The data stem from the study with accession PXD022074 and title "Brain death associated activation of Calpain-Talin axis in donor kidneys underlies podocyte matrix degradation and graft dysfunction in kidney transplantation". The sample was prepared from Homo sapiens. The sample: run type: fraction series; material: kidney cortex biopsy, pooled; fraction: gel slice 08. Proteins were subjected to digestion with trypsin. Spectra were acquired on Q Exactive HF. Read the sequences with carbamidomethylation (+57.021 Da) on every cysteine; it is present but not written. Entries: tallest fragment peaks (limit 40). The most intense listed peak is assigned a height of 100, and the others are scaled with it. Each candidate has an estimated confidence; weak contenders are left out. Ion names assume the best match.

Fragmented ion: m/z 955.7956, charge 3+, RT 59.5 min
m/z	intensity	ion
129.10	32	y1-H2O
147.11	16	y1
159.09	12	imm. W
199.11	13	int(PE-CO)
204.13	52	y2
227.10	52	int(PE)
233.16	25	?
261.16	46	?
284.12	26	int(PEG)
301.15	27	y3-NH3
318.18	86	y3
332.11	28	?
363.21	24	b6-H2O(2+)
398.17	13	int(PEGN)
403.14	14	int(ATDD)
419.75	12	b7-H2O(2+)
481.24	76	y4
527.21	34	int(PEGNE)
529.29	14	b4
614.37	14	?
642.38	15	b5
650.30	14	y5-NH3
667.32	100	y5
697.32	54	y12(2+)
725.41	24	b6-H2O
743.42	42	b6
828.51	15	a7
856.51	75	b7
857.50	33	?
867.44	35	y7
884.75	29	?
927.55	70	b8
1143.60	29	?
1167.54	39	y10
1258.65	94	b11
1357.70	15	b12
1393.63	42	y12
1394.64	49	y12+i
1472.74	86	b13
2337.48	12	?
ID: RLVCLTLATDDVDPEGNESIWYNGK
Certainty: 0.99
PTMs: only the fixed ones
Chemical formula: C124H193N33O43S
Calculated monoisotopic mass: 2864.3651 Da
Intensity explained: 86%
Bond coverage: 15 of 24
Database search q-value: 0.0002
Neutral mass: 2864.365 Da
Order not fixed by the main ion series: R1-C4, T9-D11, P14-E15, G16-E18, S19-I20